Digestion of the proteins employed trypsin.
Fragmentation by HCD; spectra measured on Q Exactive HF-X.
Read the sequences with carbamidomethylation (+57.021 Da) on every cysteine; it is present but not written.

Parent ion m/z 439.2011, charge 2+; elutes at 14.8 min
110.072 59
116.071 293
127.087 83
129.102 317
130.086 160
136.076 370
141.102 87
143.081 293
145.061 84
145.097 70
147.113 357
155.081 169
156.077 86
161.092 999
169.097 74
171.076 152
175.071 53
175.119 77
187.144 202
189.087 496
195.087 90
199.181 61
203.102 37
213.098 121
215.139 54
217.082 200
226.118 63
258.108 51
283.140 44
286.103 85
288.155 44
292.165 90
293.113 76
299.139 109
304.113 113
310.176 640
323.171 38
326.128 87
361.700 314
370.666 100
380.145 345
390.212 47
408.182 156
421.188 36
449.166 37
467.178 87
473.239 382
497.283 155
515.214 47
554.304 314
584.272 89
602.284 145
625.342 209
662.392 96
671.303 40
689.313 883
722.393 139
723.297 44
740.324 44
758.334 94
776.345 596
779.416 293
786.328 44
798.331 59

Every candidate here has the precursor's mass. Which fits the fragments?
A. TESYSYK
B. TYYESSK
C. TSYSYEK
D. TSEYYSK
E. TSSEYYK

Choice E (TSSEYYK). Matched b and y ions stand at 3 for A, 2 for B, 4 for C, 4 for D and 7 for E.

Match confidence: 99%
Peak labels: 129.102 is y1-H2O; 130.086 is y1-NH3; 136.076 is imm(Y); 147.113 is y1; 161.092 is a2; 171.076 is b2-H2O; 175.071 is internal-SS; 189.087 is b2; 217.082 is internal-SE; 258.108 is b3-H2O; 286.103 is internal-SSE-H2O; 292.165 is y2-H2O; 293.113 is internal-EY; 304.113 is internal-SSE; 310.176 is y2; 380.145 is internal-SEY; 467.178 is internal-SSEY; 473.239 is y3; 584.272 is y4-H2O; 602.284 is y4; 671.303 is y5-H2O; 689.313 is y5; 758.334 is y6-H2O; 776.345 is y6